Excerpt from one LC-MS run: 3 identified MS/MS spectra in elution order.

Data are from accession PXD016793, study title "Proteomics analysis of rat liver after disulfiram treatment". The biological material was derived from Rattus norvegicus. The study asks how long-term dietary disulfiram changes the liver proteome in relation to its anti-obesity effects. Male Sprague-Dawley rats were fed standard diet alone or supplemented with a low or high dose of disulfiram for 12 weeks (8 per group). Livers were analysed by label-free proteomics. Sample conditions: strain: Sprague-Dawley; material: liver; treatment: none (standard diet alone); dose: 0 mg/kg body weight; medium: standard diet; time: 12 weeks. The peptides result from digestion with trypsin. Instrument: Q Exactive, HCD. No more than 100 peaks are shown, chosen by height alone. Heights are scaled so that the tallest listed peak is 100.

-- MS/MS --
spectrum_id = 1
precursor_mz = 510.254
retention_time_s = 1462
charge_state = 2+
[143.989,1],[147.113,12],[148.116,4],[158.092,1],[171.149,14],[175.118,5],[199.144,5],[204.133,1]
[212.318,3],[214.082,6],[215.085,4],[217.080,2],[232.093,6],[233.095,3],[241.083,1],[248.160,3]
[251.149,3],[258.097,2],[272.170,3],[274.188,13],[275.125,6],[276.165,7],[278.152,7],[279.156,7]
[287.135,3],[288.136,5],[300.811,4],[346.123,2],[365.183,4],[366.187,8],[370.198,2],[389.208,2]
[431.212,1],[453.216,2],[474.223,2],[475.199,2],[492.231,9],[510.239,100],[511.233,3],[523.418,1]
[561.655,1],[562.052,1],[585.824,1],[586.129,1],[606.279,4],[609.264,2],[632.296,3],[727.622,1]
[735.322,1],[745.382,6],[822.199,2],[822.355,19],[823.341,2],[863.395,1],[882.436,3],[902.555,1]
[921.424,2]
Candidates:
1) HHLQDDVR [99%]
Matched intensity: 12% | Bond coverage: 6 of 7
Peak identities:
| m/z | ion |
|---|---|
| 274.188 | y2 |
| 275.125 | b2 |
| 745.382 | y6 |
| 175.118 | y1 |
| 882.436 | y7 |
| 632.296 | y5 |
| 389.208 | y3 |
| 370.198 | b3-H2O |
| 158.092 | y1-NH3 |
Looks chimeric with: VVSETNDTR [z=2] - b2 199.144, y2 276.165, y5 606.279, y6 735.322, y7 822.355, y8 921.424

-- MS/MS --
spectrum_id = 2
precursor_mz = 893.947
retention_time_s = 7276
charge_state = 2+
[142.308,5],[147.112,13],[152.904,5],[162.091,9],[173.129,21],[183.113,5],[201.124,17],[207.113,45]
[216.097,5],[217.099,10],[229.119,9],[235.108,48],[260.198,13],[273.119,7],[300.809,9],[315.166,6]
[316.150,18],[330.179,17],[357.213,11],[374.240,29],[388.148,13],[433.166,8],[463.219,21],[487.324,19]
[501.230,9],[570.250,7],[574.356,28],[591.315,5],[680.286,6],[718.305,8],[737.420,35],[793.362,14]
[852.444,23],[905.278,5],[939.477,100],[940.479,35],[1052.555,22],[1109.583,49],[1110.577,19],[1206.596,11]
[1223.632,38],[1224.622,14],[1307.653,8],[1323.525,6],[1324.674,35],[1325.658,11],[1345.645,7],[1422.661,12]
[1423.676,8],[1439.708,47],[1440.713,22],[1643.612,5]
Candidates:
1) FSIDTNGISDYSLNIK [99%]
Matched intensity: 87% | Bond coverage: 14 of 15
Peak identities:
| m/z | ion |
|---|---|
| 939.477 | y8 |
| 1109.583 | y10 |
| 235.108 | b2 |
| 1439.708 | y13 |
| 207.113 | a2 |
| 1223.632 | y11 |
| 1324.674 | y12 |
| 737.420 | y6 |
| 940.479 | y8 isotope |
| 374.240 | y3 |
| 574.356 | y5 |
| 852.444 | y7 |
| 1440.713 | y13 isotope |
| 1052.555 | y9 |
| 463.219 | b4 |
| 173.129 | int(SI-CO) |
| 1110.577 | y10 isotope |
| 487.324 | y4 |
| 316.150 | int(SID) |
| 330.179 | b3-H2O |
| 201.124 | int(SI) |
| 147.112 | y1 |
| 260.198 | y2 |
| 388.148 | int(DTNG) |
| 1422.661 | y13-NH3 |
| 1206.596 | y11-NH3 |
| 357.213 | y3-NH3 |
| 217.099 | b2-H2O |
| 229.119 | int(ID) |
| 718.305 | b7-NH3 |
| 1423.676 | y13-NH3 isotope |
| 1307.653 | y12-NH3 |
| 273.119 | int(TNG) |
| 315.166 | int(SLN) |
| 216.097 | int(TN) |
| 183.113 | int(SI-H2O) |

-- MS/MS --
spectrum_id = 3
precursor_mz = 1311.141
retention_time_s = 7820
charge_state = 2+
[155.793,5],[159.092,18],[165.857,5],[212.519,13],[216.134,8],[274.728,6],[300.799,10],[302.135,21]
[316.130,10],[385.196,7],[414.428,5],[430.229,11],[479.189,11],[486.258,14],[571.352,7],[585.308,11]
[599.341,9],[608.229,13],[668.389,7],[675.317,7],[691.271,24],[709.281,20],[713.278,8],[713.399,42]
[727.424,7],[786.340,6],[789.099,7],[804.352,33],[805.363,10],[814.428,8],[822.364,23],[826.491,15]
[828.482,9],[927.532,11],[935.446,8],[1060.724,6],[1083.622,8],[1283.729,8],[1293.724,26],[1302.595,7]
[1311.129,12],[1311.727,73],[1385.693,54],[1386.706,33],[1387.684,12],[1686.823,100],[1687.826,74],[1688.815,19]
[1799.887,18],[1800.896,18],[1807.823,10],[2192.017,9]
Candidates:
1) EYWETLLPASGRPFC[Carbamidomethyl]PSLSKPDA [90%]
Matched intensity: 60% | Bond coverage: 8 of 22
Peak identities:
| m/z | ion |
|---|---|
| 1686.823 | y16 |
| 1687.826 | y16 isotope |
| 1385.693 | b12-H2O |
| 804.352 | b6-H2O |
| 1386.706 | b12-H2O isotope |
| 691.271 | b5-H2O |
| 822.364 | b6 |
| 302.135 | y3 |
| 709.281 | b5 |
| 1688.815 | y16 2nd isotope |
| 159.092 | immonium W |
| 1800.896 | y17 isotope |
| 1799.887 | y17 |
| 608.229 | b4 |
| 1311.129 | parent(2+) |
| 430.229 | y4 |
| 479.189 | b3 |
| 1807.823 | b15 |
| 316.130 | int(WE) |
| 2192.017 | b19 |
| 814.428 | y8 |
| 216.134 | int(SK) |
| 935.446 | b7 |